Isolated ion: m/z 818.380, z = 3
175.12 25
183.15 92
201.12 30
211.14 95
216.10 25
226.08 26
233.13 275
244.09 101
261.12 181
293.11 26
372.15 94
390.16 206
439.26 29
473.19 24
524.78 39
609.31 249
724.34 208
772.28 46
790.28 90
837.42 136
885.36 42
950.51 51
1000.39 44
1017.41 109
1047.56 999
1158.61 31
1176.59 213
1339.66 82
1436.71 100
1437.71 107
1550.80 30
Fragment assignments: {"y8": 1047.56, "int. PY-CO": 233.13, "y4": 609.31, "y9": 1176.59, "y5": 724.34, "int. PYE": 390.16, "int. PY": 261.12, "y6": 837.42, "b9": 1017.41, "y11 iso1": 1437.71, "b2": 244.09, "y11": 1436.71, "int. PL": 211.14, "b3": 372.15, "int. PL-CO": 183.15, "b7": 790.28, "y10": 1339.66, "y7": 950.51, "b7-H2O": 772.28, "b9-NH3": 1000.39, "b8-H2O": 885.36, "int. SI": 201.12, "int. PLID": 439.26, "int. YE": 293.11, "b2-H2O": 226.08, "a2": 216.10, "y1": 175.12, "b4": 473.19}
Best match: NEQTDDSINPYEPLIDWFTR
Confidence in the match: high
Modified residues: none
Elemental formula: C109H157N27O38
Monoisotopic mass: 2452.1183 Da
Cleavages seen: 13 of 19
Taxon: Saccharomyces cerevisiae
Measured neutral mass: 2452.118 Da
Order taken from the database: N1-E2, D5-S7, I8-N9, W17-T19

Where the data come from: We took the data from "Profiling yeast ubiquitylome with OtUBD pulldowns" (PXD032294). Sample organism: Saccharomyces cerevisiae. The sample: material: whole cell lysate, affinity pulldown eluate; medium: YPD; time: mid-exponential phase. Digested with trypsin. Instrument for these spectra: Q Exactive.